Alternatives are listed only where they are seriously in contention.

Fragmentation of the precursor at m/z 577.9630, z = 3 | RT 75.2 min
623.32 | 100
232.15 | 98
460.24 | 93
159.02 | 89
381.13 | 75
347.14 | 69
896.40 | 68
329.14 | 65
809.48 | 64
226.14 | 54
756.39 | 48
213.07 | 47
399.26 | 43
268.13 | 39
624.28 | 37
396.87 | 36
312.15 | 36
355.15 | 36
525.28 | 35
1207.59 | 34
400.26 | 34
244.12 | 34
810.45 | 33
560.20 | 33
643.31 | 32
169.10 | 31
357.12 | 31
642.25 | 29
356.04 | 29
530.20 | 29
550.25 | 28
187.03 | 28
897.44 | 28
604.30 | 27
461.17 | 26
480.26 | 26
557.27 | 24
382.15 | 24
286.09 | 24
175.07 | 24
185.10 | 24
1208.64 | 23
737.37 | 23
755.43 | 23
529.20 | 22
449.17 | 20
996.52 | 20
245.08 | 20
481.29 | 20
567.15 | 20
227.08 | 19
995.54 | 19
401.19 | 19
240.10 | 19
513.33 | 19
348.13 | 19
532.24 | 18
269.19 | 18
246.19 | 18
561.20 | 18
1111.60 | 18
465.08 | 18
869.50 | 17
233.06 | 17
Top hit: VSGLPAPDVSWYLN[Deamidated]GR 98%
Modified residues: deamidation on N14 | Calculated monoisotopic mass: 1730.8628 Da | From protein: Myotilin (MYOT, Q9UBF9) | Residues: 273-288 | Species: Homo sapiens | Precursor neutral mass: 1730.867 Da | Order not shown by the fragments: V1-S2, P5-A6, P7-D8
Fragment ions: 159.02 [Imm-W], 169.10 [b2-H2O], 175.07 [y1], 187.03 [b2], 226.14 [b3-H2O], 232.15 [y2], 244.12 [b3], 329.14 [y3-H2O], 347.14 [y3], 357.12 [b4], 460.24 [y4], 461.17 [y4 iso1], 525.28 [b6], 604.30 [y10²⁺ or b7-H2O], 623.32 [y5], 624.28 [y5 iso1], 737.37 [b8], 809.48 [y6], 810.45 [y6 iso1], 896.40 [y7], 897.44 [y7 iso1], 995.54 [y8], 1207.59 [y10], 1208.64 [y10 iso1]

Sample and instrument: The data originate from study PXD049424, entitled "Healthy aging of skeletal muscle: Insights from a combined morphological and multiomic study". organism=Homo sapiens. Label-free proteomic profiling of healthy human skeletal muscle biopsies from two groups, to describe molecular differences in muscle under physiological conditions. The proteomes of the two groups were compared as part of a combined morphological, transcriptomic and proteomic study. The sample: material: skeletal muscle biopsy; clinical group: healthy (no neuromuscular disorder); extract: whole tissue protein lysate, tryptic digest. Digested with trypsin. Spectra from Orbitrap Fusion Lumos, fragmentation method HCD. MS2 resolution: low (0.5 m/z tolerance).